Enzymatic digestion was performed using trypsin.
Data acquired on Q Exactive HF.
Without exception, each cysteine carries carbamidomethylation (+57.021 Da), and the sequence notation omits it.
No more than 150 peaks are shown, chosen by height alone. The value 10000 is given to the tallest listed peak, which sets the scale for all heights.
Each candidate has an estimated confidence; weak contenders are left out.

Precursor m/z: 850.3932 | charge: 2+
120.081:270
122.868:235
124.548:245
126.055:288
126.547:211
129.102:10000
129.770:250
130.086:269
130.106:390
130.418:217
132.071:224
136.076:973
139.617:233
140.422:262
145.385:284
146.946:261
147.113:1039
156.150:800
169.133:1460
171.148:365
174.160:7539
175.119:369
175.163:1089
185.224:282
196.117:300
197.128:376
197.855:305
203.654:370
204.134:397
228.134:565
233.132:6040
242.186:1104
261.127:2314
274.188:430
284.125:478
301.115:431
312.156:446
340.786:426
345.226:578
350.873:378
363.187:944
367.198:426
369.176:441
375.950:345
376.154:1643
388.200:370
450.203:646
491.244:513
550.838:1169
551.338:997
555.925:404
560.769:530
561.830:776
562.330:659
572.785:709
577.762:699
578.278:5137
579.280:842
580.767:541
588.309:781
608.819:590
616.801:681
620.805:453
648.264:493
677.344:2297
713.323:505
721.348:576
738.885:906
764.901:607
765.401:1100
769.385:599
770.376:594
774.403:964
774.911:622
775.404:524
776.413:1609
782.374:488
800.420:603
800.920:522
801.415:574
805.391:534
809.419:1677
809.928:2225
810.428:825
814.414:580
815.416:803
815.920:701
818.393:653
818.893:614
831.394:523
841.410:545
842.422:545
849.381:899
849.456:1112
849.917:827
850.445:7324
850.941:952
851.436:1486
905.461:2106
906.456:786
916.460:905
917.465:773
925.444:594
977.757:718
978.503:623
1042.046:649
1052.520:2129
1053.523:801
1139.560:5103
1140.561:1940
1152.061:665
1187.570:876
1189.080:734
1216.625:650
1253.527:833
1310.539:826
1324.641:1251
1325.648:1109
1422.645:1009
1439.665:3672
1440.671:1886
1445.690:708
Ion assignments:
120.081  Imm-F
129.102  y1-H2O
130.086  y1-NH3
130.106  y1-H2O M+1
147.113  y1
197.128  b2-CH4SO
233.132  a2
261.127  b2
301.115  int DGQ
312.156  b3-CH4SO
363.187  y3
369.176  b4-CH4SO
376.154  b3
491.244  y4
578.278  y5
579.280  y5 M+1
648.264  b6
677.344  y6
776.413  y7
818.393  prec-CH4SO++
818.893  prec-CH4SO++ M+1
905.461  y8
906.456  y8 M+1
1052.520  y9
1053.523  y9 M+1
1139.560  y10
1140.561  y10 M+1
1324.641  y12
1325.648  y12 M+1
1422.645  y13-NH3
1439.665  y13
1440.671  y13 M+1
First choice: M[Oxidation]IDGQSFEVVSQSEK - 99%
Chemical formula: C71H114N18O28S; Monoisotopic mass: 1698.7771 Da; Precursor mass error: -3.1 ppm; Backbone bonds with an ion: 11 of 14; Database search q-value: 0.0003; Measured neutral mass: 1698.772 Da; Order not shown by the fragments: M1-I2, G4-Q5, S13-E14